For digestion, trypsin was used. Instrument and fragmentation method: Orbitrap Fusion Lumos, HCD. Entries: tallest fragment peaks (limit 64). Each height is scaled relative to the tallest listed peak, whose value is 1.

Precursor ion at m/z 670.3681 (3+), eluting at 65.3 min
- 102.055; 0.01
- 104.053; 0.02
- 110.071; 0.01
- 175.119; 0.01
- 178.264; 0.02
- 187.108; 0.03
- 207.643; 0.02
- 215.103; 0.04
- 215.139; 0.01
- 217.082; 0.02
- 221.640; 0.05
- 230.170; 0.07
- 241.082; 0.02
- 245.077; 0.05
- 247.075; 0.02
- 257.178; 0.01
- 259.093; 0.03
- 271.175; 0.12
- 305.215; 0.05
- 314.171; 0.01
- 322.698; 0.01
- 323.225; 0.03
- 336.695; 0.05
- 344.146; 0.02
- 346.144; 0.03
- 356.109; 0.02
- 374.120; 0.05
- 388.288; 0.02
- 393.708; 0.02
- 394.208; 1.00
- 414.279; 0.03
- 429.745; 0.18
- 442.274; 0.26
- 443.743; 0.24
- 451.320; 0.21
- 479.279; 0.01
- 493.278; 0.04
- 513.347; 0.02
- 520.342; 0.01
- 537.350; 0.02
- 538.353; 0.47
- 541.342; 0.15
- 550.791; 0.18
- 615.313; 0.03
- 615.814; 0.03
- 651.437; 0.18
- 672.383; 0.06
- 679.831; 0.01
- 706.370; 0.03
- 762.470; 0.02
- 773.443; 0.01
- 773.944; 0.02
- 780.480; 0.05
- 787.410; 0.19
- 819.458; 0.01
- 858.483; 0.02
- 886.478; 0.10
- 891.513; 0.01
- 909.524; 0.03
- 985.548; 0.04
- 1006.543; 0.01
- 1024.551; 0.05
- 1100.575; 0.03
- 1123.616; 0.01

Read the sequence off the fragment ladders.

The precursor at m/z 670.3681 with charge 3+ has a neutral mass of 2008.082 Da.

y series, reading in from the C-terminus, initial value water plus a proton (19.018):
y1 451.320: +432.302 = K(+304.21)
y2 538.353: +87.033 = S
y3 651.437: +113.084 = L/I
y4 780.480: +129.043 = E
y5 909.524: +129.044 = E
y6 1024.551: +115.027 = D
y7 1123.616: +99.065 = V
Difference between MH+ and the last y ion: 885.47 = an unread stretch

b-ion series, N-terminus onward, starting at 1.007 (a proton):
b1 442.274: +441.267 = H with the terminal +304.21
b2 541.342: +99.068 = V
b3 672.383: +131.041 = M
b4 787.410: +115.027 = D
b5 886.478: +99.068 = V
b6 985.548: +99.070 = V
b7 1100.575: +115.027 = D

The match is (+304.21)-HVMDVVDEELSK(+304.21) (calculated mass 2008.080 Da). These steps cannot tell L from I.

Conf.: 0.99
Ion assignments: 102.055 = immonium E, 104.053 = immonium M, 110.071 = immonium H, 187.108 = internal DV-CO, 215.103 = internal DV, 217.082 = internal DE-CO, 221.640 = b_1++, 241.082 = internal EE-H2O, 245.077 = internal DE, 247.075 = internal MD, 259.093 = internal EE, 271.175 = b_2++, 305.215 = tag ion, 314.171 = internal DVV, 336.695 = b_3++, 344.146 = internal VDE, 346.144 = internal VMD, 356.109 = internal DEE-H2O, 374.120 = internal DEE, 394.208 = b_4++, 414.279 = a_1, 442.274 = b_1, 443.743 = b_5++, 451.320 = y_1, 493.278 = b_6++, 513.347 = a_2, 520.342 = y_2-H2O, 538.353 = y_2, 541.342 = b_2, 550.791 = b_7++, 615.313 = b_8++, 615.814 = b_8++ isotope, 651.437 = y_3, 672.383 = b_3, 679.831 = b_9++, 762.470 = y_4-H2O, 780.480 = y_4, 787.410 = b_4, 858.483 = a_5, 886.478 = b_5, 891.513 = y_5-H2O, 909.524 = y_5, 985.548 = b_6, 1006.543 = y_6-H2O, 1024.551 = y_6, 1100.575 = b_7, 1123.616 = y_7